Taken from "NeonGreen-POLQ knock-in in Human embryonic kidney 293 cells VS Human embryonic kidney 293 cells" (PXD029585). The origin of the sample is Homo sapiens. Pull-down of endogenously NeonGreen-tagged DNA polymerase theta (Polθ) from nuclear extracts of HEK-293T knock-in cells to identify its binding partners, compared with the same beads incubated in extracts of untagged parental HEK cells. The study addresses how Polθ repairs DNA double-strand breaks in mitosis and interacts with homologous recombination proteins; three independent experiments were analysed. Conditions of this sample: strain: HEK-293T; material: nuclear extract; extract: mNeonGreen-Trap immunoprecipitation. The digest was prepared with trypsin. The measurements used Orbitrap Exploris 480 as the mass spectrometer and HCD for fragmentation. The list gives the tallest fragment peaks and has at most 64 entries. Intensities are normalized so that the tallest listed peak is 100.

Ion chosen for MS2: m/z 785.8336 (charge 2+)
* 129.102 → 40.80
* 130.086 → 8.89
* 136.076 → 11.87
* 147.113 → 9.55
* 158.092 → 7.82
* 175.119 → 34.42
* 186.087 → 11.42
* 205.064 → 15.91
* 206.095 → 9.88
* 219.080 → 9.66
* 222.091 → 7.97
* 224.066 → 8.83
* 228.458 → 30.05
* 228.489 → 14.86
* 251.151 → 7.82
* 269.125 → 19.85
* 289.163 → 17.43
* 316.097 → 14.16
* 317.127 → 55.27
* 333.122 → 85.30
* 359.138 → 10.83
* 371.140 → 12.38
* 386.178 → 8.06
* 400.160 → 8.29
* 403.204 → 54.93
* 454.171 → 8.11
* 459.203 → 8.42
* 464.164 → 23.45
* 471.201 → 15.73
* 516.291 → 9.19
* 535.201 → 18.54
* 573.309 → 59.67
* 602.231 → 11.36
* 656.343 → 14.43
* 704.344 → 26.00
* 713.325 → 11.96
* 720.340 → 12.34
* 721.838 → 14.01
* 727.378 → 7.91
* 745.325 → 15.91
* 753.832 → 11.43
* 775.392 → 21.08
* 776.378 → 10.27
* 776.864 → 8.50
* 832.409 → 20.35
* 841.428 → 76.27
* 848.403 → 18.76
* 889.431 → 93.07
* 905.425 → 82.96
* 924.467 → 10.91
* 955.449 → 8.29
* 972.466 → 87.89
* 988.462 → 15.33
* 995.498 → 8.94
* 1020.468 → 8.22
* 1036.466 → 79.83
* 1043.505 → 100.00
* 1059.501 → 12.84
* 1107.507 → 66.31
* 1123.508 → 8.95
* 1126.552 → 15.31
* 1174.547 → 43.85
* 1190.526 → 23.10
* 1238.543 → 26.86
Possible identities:
1. M[Oxidation]GQMAM[Oxidation]GGAMGINNR | probable, 85%
2. M[Oxidation]GQMAMGGAM[Oxidation]GINNR | outside chance, 10%
The peaks do not settle the modification site.
Molecular formula: C59H103N21O21S4 | Calculated mass: 1569.6520 Da | Error: +0.4 ppm | Explained intensity: 64% | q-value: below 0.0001 | Source protein: Non-POU domain-containing octamer-binding protein (NONO, Q15233) | Residues: 384-398 | Taxon: Homo sapiens | Neutral mass: 1569.653 Da
Identified fragments for the first candidate: y1-17 (158.092) | y1 (175.119) | int GQ (186.087) | b2 (205.064) | int AM[Oxidation] (219.080) | b3-64 (269.125) | y2 (289.163) | b3-17 (316.097) | int GQM (317.127) | b3 (333.122) | y3-17 (386.178) | y3 (403.204) | b4 (464.164) | b5-64 (471.201) | y4 (516.291) | b5 (535.201) | y5 (573.309) | y6 (704.344) | p-64^2 (753.832) | y7 (775.392) | y8 (832.409) | y9 (889.431) | y10-64 (972.466) | y10 (1036.466) | y11-64 (1043.505) | y11 (1107.507) | y12-64 (1174.547) | y12 (1238.543)